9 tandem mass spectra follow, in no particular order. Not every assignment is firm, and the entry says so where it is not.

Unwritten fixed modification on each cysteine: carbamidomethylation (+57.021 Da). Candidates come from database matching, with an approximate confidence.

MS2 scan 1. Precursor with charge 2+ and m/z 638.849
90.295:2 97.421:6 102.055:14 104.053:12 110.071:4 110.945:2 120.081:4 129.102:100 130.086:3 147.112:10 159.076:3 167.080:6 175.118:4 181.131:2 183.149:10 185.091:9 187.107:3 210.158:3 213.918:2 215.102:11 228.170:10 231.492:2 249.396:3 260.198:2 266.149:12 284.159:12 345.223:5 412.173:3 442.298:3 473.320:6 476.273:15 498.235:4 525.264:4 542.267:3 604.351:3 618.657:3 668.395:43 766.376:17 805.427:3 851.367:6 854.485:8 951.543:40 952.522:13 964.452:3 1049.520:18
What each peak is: {"147.112": "y1", "260.198": "y2", "766.376": "y6", "1049.520": "y9", "525.264": "y9^2", "228.170": "b2", "129.102": "y1-H2O", "130.086": "y1-NH3", "442.298": "y4-H3PO4", "668.395": "y6-H3PO4", "854.485": "y8-H3PO4", "951.543": "y9-H3PO4", "476.273": "y9-H3PO4^2", "210.158": "b2-H2O", "266.149": "internal VPS-H2O", "284.159": "internal VPS", "102.055": "E immonium"}
Shortlist:
- KVPSVPES(ph)LLK - high, 99%
Formula: C55H98N13O19P | Calculated mass: 1275.6840 Da | Share of listed intensity explained: 70% | Residues the ladder does not order: K1-V2, P3-V5, P6-L9

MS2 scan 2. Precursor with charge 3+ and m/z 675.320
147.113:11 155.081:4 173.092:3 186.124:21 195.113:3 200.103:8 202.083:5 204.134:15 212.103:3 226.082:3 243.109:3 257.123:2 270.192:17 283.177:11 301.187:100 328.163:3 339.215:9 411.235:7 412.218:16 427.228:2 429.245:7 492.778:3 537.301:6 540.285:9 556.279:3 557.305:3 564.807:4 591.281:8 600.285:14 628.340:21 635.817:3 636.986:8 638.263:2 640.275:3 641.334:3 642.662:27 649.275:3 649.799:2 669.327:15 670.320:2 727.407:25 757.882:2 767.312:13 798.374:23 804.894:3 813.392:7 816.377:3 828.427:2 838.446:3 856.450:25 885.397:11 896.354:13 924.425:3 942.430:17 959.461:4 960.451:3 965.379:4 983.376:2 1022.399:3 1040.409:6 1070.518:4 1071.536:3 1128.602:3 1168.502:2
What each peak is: {"147.113": "y1", "204.134": "y2", "301.187": "y3", "429.245": "y4", "557.305": "y5", "628.340": "y6", "727.407": "y7", "856.450": "y8", "492.778": "y9^2", "1128.602": "y11", "564.807": "y11^2", "270.192": "b2", "638.263": "b5", "767.312": "b6", "896.354": "b7", "983.376": "b8", "1040.409": "b9", "1168.502": "b10", "649.275": "b11^2", "186.124": "y2-H2O", "283.177": "y3-H2O", "411.235": "y4-H2O", "412.218": "y4-NH3", "838.446": "y8-H2O", "339.215": "b3-H3PO4", "540.285": "b5-H3PO4", "885.397": "b8-H3PO4", "965.379": "b8-H2O", "942.430": "b9-H3PO4", "1022.399": "b9-H2O", "1070.518": "b10-H3PO4", "600.285": "b11-H3PO4^2", "640.275": "b11-H2O^2", "813.392": "b15-H3PO4^2", "642.662": "parent-H3PO4^3", "669.327": "parent-H2O^3", "155.081": "internal PG", "200.103": "internal AQ", "202.083": "internal SN", "257.123": "internal QQ", "328.163": "internal AQQ", "427.228": "internal VAQQ", "1071.536": "b10-H3PO4 iso1"}
Shortlist:
- RLS(ph)SNEESGKEVAQQPGK - medium, 80%
- RLSS(ph)NEESGKEVAQQPGK - very low, 15%
These differ only in where the modification sits.

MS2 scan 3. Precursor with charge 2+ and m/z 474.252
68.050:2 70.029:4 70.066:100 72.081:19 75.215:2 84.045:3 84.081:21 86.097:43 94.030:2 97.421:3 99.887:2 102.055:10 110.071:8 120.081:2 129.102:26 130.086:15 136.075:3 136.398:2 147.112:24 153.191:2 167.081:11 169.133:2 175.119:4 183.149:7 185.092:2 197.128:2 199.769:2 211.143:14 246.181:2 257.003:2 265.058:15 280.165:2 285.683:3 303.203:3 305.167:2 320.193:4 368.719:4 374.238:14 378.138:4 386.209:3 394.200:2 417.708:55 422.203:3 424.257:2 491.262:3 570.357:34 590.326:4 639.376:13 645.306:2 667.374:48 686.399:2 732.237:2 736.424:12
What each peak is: {"147.112": "y1", "246.181": "y2", "303.203": "y3", "374.238": "y4", "570.357": "y6", "285.683": "y6^2", "417.708": "y8^2", "211.143": "b2", "378.138": "b3", "645.306": "b6", "129.102": "y1-H2O", "130.086": "y1-NH3", "639.376": "y7-H3PO4", "320.193": "y7-H3PO4^2", "736.424": "y8-H3PO4", "368.719": "y8-H3PO4^2", "280.165": "b3-H3PO4", "183.149": "a2", "169.133": "internal PV-CO", "197.128": "internal PV", "265.058": "internal PS(ph)", "424.257": "internal PVAGV", "70.066": "P immonium", "72.081": "V immonium", "84.081": "K-NH3 immonium", "86.097": "L/I immonium"}
Shortlist:
- LPS(ph)PVAGVK - high, 99%
Formula: C40H71N10O14P | Calculated mass: 946.4889 Da | Share of listed intensity explained: 77% | Residues the ladder does not order: P4-V5

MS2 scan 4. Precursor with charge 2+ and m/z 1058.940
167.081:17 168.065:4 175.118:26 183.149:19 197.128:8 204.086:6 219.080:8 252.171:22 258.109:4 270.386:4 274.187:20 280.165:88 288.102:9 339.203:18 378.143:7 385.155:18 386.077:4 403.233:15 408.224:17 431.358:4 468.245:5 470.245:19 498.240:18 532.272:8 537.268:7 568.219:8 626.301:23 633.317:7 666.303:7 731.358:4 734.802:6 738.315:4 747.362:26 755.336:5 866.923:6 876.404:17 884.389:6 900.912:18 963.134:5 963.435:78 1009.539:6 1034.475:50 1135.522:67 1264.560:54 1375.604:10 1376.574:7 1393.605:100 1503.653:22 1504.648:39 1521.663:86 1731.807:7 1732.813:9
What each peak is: {"175.118": "y1", "274.187": "y2", "403.233": "y3", "532.272": "y4", "633.317": "y5", "747.362": "y6", "876.404": "y7", "963.435": "y8", "1034.475": "y9", "1135.522": "y10", "1264.560": "y11", "1393.605": "y12", "1521.663": "y13", "1731.807": "y15", "219.080": "b2", "386.077": "b3", "1375.604": "y12-H2O", "1376.574": "y12-NH3", "1503.653": "y13-H2O", "1504.648": "y13-NH3", "900.912": "y16-H3PO4^2", "288.102": "b3-H3PO4", "385.155": "b4-H3PO4", "498.240": "b5-H3PO4", "626.301": "b6-H3PO4", "755.336": "b7-H3PO4", "884.389": "b8-H3PO4", "258.109": "internal QE", "339.203": "internal PIQ", "378.143": "internal S(ph)PI", "468.245": "internal PIQE", "1732.813": "y15 iso1"}
Shortlist:
- SMS(ph)PIQEETASENTEEVR - high, 99%
Formula: C81H134N23O39PS | Calculated mass: 2115.8668 Da | Share of listed intensity explained: 75% | Residues the ladder does not order: S1-M2, P4-I5

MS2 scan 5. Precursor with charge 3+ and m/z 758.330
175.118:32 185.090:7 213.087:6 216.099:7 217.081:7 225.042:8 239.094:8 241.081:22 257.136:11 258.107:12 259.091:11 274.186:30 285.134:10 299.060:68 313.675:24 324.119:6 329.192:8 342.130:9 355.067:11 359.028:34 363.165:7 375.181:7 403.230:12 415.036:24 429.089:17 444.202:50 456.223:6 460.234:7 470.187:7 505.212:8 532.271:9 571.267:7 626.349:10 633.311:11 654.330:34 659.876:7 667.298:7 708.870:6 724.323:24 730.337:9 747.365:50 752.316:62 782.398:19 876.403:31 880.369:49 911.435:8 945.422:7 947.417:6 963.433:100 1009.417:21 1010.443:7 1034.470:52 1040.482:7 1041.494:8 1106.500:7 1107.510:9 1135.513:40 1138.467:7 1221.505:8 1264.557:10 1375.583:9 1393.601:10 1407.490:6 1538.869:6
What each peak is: {"175.118": "y1", "274.186": "y2", "403.230": "y3", "532.271": "y4", "633.311": "y5", "747.365": "y6", "876.403": "y7", "963.433": "y8", "1034.470": "y9", "1135.513": "y10", "1264.557": "y11", "1393.601": "y12", "375.181": "b3", "752.316": "b6", "880.369": "b7", "1009.417": "b8", "505.212": "b8^2", "1138.467": "b9", "730.337": "y6-NH3", "945.422": "y8-H2O", "1375.583": "y12-H2O", "444.202": "b4-H3PO4", "654.330": "b6-H3PO4", "782.398": "b7-H3PO4", "911.435": "b8-H3PO4", "456.223": "b8-H3PO4^2", "1040.482": "b9-H3PO4", "1221.505": "b10-H2O", "571.267": "b10-H3PO4^2", "724.323": "a6", "216.099": "internal NT", "217.081": "internal SE", "241.081": "internal EE-H2O", "258.107": "internal QE", "259.091": "internal EE", "1041.494": "b9-H3PO4 iso1"}
Shortlist:
- RSMS(ph)PIQEETASENTEEVR - fairly high, 95%
Formula: C87H146N27O40PS | Calculated mass: 2271.9679 Da | Share of listed intensity explained: 70% | Residues the ladder does not order: R1-M3, S4-I6

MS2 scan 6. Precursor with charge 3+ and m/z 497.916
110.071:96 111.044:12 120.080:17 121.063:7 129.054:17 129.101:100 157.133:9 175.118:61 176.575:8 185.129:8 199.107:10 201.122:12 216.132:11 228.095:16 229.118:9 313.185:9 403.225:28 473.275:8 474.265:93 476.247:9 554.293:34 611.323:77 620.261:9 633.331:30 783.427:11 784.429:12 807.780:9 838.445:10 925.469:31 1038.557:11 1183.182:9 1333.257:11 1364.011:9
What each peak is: {"175.118": "y1", "403.225": "y3", "474.265": "y4", "611.323": "y5", "838.445": "y7", "925.469": "y8", "1038.557": "y9", "216.132": "b2", "229.118": "y4-NH3^2", "554.293": "y10-H3PO4^2", "633.331": "y12-H3PO4^2", "199.107": "b2-NH3", "783.427": "b8-H3PO4", "157.133": "internal AL-CO", "185.129": "internal AL", "201.122": "internal LS", "110.071": "H immonium"}
Shortlist:
- KSAS(ph)LSNLHALDR - fairly high, 90%
Formula: C59H103N20O23P | Calculated mass: 1490.7243 Da | Share of listed intensity explained: 67% | Residues the ladder does not order: K1-S2, A3-S4, N7-L8, L11-D12

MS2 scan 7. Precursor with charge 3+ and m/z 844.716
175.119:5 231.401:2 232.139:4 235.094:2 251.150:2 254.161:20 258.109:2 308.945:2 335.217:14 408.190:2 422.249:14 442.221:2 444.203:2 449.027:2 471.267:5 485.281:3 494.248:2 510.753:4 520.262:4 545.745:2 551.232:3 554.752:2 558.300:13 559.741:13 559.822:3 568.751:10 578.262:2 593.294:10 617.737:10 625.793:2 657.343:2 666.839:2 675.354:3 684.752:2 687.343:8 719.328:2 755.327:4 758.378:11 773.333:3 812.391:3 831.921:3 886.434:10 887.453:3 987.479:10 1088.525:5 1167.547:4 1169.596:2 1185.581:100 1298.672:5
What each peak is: {"175.119": "y1", "471.267": "y4", "558.300": "y5", "687.343": "y6", "758.378": "y7", "886.434": "y8", "987.479": "y9", "494.248": "y9^2", "1088.525": "y10", "1185.581": "y11", "593.294": "y11^2", "1298.672": "y12", "254.161": "b2", "617.737": "b10^2", "773.333": "b13^2", "335.217": "b3-H2O", "422.249": "b4-H3PO4", "568.751": "b10-H3PO4^2", "251.150": "internal HL", "675.354": "internal PEHLPT"}
Shortlist:
- RPVS(ph)PSS(ph)PEHLPTTQAESPAQR - medium, 70%
- RPVS(ph)PS(ph)SPEHLPTTQAESPAQR - very low, 25%
These differ only in where the modification sits.

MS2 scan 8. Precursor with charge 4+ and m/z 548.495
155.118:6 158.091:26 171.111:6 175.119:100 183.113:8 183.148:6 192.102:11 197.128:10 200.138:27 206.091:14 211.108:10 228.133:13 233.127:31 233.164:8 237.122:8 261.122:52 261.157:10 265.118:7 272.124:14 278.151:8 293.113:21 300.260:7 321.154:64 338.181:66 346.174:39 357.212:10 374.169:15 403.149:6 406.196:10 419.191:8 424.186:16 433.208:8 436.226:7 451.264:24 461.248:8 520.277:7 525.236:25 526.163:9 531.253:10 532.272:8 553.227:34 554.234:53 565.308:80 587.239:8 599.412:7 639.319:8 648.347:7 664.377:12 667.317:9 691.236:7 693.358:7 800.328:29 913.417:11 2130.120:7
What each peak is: nothing assigned
Shortlist: no reliable match

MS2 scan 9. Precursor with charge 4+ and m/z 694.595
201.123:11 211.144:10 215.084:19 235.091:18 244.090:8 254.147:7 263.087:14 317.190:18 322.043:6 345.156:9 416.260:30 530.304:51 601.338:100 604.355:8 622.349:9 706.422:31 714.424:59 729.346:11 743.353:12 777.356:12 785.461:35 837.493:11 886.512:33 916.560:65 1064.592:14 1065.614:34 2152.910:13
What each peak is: nothing assigned
Shortlist: unassigned

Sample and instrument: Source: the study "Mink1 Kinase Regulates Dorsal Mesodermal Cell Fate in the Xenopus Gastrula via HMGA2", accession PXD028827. Species sampled: Xenopus tropicalis. The experiment used LTQ Orbitrap Elite as its mass spectrometer.